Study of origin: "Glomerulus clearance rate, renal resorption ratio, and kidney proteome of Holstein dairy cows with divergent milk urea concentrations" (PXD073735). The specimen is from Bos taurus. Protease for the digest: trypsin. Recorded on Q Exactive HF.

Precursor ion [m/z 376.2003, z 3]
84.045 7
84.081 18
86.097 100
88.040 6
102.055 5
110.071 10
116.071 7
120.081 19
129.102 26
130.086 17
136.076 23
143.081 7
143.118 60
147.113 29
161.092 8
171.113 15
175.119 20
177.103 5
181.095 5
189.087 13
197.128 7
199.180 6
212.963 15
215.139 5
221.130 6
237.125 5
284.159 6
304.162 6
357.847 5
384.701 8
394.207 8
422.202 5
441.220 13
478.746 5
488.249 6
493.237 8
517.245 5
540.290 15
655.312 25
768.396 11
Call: AVSTIDVHER
Estimated probability: 0.99
Molecular formula: C47H79N15O17
Calculated mass: 1125.5778 Da
Explained intensity: 60%
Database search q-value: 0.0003
Taxon: Bos taurus
Peak assignments: 84.045 imm E-H2O, 86.097 imm L/I, 88.040 imm D, 102.055 imm E, 110.071 imm H, 143.118 a2, 161.092 int. ST-CO, 171.113 b2, 175.119 y1, 189.087 int. ST, 197.128 int. TI-H2O, 215.139 int. TI, 304.162 y2, 384.701 y6 2+, 441.220 y3, 478.746 y8 2+, 540.290 y4, 655.312 y5, 768.396 y6